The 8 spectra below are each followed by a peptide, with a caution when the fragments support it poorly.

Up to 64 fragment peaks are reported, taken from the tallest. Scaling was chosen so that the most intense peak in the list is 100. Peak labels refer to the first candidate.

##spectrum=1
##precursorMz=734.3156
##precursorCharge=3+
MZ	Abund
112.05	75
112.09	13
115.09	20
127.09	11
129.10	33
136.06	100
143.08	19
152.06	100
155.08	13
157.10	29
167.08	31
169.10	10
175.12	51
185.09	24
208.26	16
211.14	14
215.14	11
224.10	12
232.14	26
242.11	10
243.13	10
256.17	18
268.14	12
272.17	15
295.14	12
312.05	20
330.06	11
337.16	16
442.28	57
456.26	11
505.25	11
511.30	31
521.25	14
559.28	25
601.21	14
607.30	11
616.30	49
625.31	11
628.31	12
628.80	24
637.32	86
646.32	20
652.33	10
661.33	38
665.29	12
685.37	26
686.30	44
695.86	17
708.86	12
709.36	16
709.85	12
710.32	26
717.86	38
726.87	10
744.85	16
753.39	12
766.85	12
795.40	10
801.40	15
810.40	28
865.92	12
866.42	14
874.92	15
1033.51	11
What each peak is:
175.12,y1
232.14,y2
442.28,y4
505.25,y10++
511.30,y5-H3PO4
456.26,y10-H3PO4++
744.85,y15-H2O++
295.14,b4-H2O
112.09,imm(R-NH3)
Putative peptide: AGPSS[+79.9663]SGAPSPTN[+0.9840]GGSAKS[+79.9663]PLGR 0.30; else AGPSSSGAPS[+79.9663]PTNGGSAKS[+79.9663]PLGR as its M+1 isotope 0.15; else another sequence or form 0.55

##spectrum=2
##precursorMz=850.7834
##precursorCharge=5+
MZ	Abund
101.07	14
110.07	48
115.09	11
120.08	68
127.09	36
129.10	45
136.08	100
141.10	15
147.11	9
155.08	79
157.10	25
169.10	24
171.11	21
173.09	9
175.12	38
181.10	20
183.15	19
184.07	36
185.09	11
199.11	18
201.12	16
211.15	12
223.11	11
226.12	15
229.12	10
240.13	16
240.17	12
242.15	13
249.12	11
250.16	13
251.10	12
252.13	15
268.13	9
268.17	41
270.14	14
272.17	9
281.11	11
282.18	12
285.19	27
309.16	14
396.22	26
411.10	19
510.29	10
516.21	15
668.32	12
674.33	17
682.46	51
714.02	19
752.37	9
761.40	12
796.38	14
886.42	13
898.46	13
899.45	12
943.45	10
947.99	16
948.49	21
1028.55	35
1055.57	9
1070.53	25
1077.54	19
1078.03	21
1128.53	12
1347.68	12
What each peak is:
175.12,y1
761.40,y7
898.46,y8
674.33,y12++
886.42,y15++
1070.53,y19++
714.02,y19+++
752.37,y20+++
157.10,b2
226.12,b3-H2O
129.10,a2
252.13,int. PTA-H2O
270.14,int. PTA
282.18,int. PIA
516.21,int. PTAMD
101.07,imm(Q)
110.07,imm(H)
136.08,imm(Y)
Putative peptide: GVSYSPTSLGEDAY[+79.9663]SPTAMDPIASHWTPSHQHSNSLGQR as its M+1 isotope 0.15; else GVSYS[+79.9663]PTSLGEDAYSPTAMDPIASHWTPSHQHSNSLGQR as its M+1 isotope 0.10; else GVSYSPTSLGEDAYS[+79.9663]PTAMDPIASHWTPSHQHSNSLGQR as its M+1 isotope 0.10; else GVSY[+79.9663]SPTSLGEDAYSPTAMDPIASHWTPSHQHSNSLGQR as its M+1 isotope 0.10; else another sequence or form 0.55
Same sequence; the site is what is uncertain.

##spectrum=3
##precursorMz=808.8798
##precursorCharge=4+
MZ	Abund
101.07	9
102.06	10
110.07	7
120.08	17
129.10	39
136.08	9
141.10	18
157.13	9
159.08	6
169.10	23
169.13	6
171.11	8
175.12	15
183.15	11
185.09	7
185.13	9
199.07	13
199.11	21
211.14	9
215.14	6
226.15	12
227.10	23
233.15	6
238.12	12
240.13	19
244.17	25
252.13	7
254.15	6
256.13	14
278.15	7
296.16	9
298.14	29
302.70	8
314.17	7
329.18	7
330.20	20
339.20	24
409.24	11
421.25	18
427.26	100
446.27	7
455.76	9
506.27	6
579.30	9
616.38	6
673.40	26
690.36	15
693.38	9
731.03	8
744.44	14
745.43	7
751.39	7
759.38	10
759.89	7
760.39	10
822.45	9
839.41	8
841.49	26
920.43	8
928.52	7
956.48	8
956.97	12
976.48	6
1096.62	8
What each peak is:
175.12,y1
446.27,y4
616.38,y6
673.40,y7
744.44,y8
841.49,y9
421.25,y9++
928.52,y10
1096.62,y12
171.11,b2
455.76,y10-H2O++
976.48,b11-H3PO4
101.07,imm(Q)
102.06,imm(E)
110.07,imm(H)
136.08,imm(Y)
Putative peptide: GLELHAT[+79.9663]GGSASQEQYEPEAPASPAGGISALR as its M+1 isotope 0.25; else GLELHATGGS[+79.9663]ASQEQYEPEAPASPAGGISALR as its M+1 isotope 0.20; else GLELHATGGSASQEQY[+79.9663]EPEAPASPAGGISALR as its M+1 isotope 0.20; else GLELHATGGSAS[+79.9663]QEQYEPEAPASPAGGISALR as its M+1 isotope 0.15; else another sequence or form 0.20
Same sequence; the site is what is uncertain.

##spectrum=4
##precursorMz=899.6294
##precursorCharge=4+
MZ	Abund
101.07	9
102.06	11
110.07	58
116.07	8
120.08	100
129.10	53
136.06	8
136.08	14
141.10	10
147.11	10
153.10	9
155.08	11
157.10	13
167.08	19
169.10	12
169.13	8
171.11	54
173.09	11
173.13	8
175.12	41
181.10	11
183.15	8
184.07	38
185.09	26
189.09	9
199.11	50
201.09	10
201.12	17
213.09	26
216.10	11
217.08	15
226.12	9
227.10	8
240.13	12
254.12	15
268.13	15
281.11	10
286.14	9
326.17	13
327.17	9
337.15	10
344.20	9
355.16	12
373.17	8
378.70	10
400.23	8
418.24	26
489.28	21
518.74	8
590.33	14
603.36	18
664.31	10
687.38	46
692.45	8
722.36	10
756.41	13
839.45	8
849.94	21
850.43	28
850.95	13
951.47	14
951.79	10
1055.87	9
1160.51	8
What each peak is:
175.12,y1
418.24,y4
489.28,y5
590.33,y6
687.38,y7
344.20,y7++
199.11,b2
286.14,b3
373.17,b4
518.74,b10++
400.23,y4-H2O
756.41,y8-H3PO4
378.70,y8-H3PO4++
181.10,b2-H2O
268.13,b3-H2O
355.16,b4-H2O
171.11,a2
155.08,int. TA-H2O
157.10,int. PS-CO
167.08,int. PS-H2O
173.09,int. TA
173.13,int. SL-CO
185.09,int. PS
189.09,int. ST
201.12,int. SL
216.10,int. TN
327.17,int. PTAG
664.31,int. PSLNHD
110.07,imm(H)
120.08,imm(F)
Putative peptide: TPSSPSLNHDFFSDMSTHTNNSSTM[+15.9949]S[+79.9663]PTAGSVR as its M+2 isotope 0.80; else another sequence or form 0.20

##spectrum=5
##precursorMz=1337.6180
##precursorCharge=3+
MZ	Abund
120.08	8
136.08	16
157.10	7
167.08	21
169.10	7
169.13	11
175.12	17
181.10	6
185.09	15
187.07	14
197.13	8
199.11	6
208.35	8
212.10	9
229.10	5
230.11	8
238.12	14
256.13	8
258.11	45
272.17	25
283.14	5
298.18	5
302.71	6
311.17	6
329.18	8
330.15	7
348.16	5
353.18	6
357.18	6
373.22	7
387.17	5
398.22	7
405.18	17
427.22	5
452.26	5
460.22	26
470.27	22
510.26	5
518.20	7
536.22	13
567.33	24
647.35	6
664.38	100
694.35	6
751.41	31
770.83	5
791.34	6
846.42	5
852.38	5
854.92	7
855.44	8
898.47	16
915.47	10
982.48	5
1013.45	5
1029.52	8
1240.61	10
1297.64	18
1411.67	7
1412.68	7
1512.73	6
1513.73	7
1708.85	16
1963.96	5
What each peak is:
175.12,y1
373.22,y3
470.27,y4
567.33,y5
664.38,y6
751.41,y7
898.47,y8
1029.52,y9
1240.61,y11
1297.64,y12
1411.67,y13
1512.73,y14
1708.85,y16
854.92,y16++
1963.96,y19
982.48,y19++
647.35,y6-NH3
846.42,y16-NH3++
1412.68,y28-NH3++
167.08,b2-H3PO4
353.18,b4-H3PO4
694.35,b7-H3PO4
157.10,int. PS-CO
169.10,int. AP
169.13,int. PV-CO
181.10,int. PT-H2O
185.09,int. PS
197.13,int. PV
199.11,int. PT
212.10,int. PN
229.10,int. NN
230.11,int. GAT
238.12,int. PSA-H2O
256.13,int. PSA
298.18,int. IPS
330.15,int. PSY-H2O
348.16,int. PSY
357.18,int. NLE
387.17,int. MPSA
405.18,int. PSYG
536.22,int. PSYGM
120.08,imm(F)
136.08,imm(Y)
1513.73,y14 isotope
Putative peptide: S[+79.9663]PSVNNLETFGATIPSYGMPSAPVTNGPNMFSPPPPTR as its M+1 isotope 0.50; else SPS[+79.9663]VNNLETFGATIPSYGMPSAPVTNGPNMFSPPPPTR as its M+1 isotope 0.20; else SPSVNNLET[+79.9663]FGATIPSYGMPSAPVTNGPNMFSPPPPTR as its M+1 isotope 0.05; else SPSVNNLETFGAT[+79.9663]IPSYGMPSAPVTNGPNMFSPPPPTR as its M+1 isotope 0.05; else another sequence or form 0.20
Same sequence; the site is what is uncertain.
Protein's organism: Neurospora crassa

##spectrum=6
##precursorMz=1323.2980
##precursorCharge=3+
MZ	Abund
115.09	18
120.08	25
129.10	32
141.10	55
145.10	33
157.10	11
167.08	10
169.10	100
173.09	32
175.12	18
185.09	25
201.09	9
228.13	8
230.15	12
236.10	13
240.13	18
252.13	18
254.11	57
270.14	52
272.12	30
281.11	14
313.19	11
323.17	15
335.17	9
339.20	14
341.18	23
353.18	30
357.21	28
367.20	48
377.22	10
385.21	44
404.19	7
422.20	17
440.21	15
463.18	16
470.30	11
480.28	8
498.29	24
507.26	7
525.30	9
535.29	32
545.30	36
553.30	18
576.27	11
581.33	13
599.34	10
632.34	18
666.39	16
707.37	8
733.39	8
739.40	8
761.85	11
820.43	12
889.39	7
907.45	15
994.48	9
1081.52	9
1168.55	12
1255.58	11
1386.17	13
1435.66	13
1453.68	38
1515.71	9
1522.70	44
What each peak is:
175.12,y1
377.22,y3
545.30,y5
632.34,y6
733.39,y7
367.20,y7++
907.45,y9
994.48,y10
1081.52,y11
1168.55,y12
1255.58,y13
1453.68,y15
173.09,b2
270.14,b3
341.18,b4
1522.70,y16-H3PO4
761.85,y16-H3PO4++
1386.17,y27-H3PO4++
1515.71,y30-H3PO4++
252.13,b3-H2O
323.17,b4-H2O
507.26,b6-H2O
707.37,b8-H2O
145.10,a2
313.19,a4
240.13,int. APA
254.11,int. PSS-H2O
272.12,int. PSS
353.18,int. PAPS
385.21,int. PSSI
440.21,int. PAPSS
463.18,int. PYSD
498.29,int. PSSII
553.30,int. PAPSSI
599.34,int. PSSIIT
Putative peptide: TAPAPSSIITSAPYSDLTETLTKS[+79.9663]PTSSSSSSTSPATTR as its M+2 isotope 0.85; else another sequence or form 0.15
Calculated monoisotopic mass: 3964.8678 Da | Bonds covered: 14 of 38 | Protein's organism: Neurospora crassa

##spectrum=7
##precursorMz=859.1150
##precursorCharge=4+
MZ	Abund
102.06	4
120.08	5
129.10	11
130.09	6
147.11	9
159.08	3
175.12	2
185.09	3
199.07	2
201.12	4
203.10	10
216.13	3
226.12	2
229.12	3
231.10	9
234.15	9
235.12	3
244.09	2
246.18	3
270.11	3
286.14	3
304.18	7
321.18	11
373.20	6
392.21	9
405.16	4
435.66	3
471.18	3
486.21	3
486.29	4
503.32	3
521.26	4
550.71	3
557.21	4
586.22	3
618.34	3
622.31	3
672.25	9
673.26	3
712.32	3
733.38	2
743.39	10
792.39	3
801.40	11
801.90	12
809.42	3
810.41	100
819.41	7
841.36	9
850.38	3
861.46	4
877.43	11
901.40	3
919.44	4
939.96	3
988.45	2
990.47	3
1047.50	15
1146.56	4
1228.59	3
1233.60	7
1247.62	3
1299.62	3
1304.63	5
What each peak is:
147.11,y1
246.18,y2
503.32,y4
618.34,y5
733.38,y6
919.44,y8
990.47,y9
1047.50,y10
1146.56,y11
1233.60,y12
1304.63,y13
810.41,y16++
939.96,y19++
231.10,b2
129.10,y1-H2O
130.09,y1-NH3
486.29,y4-NH3
801.40,y16-H2O++
550.71,b10-H3PO4++
586.22,b11-H3PO4++
672.25,b13-H3PO4++
203.10,a2
159.08,int. AS
201.12,int. DL-CO
229.12,int. DL
235.12,int. PH
244.09,int. AGD
286.14,int. GDL
405.16,int. STTD
102.06,imm(E)
801.90,y16-H2O++ isotope
Putative peptide: TEPHS[+79.9663]GNVS[+79.9663]EAGDLASTTDVASVGAADDDKEVK as its M+1 isotope 0.95
Calculated monoisotopic mass: 3431.4291 Da | Bonds covered: 14 of 32 | Protein's organism: Neurospora crassa

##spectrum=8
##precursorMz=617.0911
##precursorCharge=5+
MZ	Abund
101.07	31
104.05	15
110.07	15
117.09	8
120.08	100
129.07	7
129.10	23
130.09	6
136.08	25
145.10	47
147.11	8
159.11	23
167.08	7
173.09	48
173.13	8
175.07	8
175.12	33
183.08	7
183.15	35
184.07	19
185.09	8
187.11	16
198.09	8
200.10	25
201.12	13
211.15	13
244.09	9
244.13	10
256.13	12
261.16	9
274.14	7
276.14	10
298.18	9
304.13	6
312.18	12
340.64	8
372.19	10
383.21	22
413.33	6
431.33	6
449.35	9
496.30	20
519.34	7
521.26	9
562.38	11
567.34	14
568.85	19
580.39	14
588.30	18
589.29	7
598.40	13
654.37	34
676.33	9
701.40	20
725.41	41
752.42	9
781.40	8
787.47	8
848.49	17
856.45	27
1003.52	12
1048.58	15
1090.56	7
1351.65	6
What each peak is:
175.12,y1
312.18,y2
383.21,y3
496.30,y4
567.34,y5
654.37,y6
725.41,y7
856.45,y8
1003.52,y9
1090.56,y10
589.29,y11++
1351.65,y13
676.33,y13++
781.40,y15++
173.09,b2
244.13,b3
372.19,b4
145.10,a2
159.11,int. SV-CO
167.08,int. PS-H2O
173.13,int. IS-CO
175.07,int. SS
183.15,int. PI-CO
185.09,int. PS
187.11,int. SV
200.10,int. AQ
201.12,int. IS
211.15,int. PI
276.14,int. QF
298.18,int. SPI
101.07,imm(Q)
104.05,imm(M)
110.07,imm(H)
120.08,imm(F)
Putative peptide: TAAQFSVS[+79.9663]PSTFQSPISSSSFMASALAHR as its M+1 isotope 0.45; else TAAQFSVSPSTFQS[+79.9663]PISSSSFMASALAHR as its M+1 isotope 0.25; else TAAQFS[+79.9663]VSPSTFQSPISSSSFMASALAHR as its M+1 isotope 0.15; else TAAQFSVSPS[+79.9663]TFQSPISSSSFMASALAHR as its M+1 isotope 0.05
Same sequence; the site is what is uncertain.
Protein's organism: Neurospora crassa

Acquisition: Organism of origin: Neurospora crassa. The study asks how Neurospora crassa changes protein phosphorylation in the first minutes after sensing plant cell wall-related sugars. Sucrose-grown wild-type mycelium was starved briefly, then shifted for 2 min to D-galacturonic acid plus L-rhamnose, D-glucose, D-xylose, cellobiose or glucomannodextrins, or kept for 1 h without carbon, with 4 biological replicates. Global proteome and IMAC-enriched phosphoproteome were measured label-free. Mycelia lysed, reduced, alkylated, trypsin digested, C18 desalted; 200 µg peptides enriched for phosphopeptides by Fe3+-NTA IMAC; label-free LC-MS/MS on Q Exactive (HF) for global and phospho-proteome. The proteins had been digested by trypsin.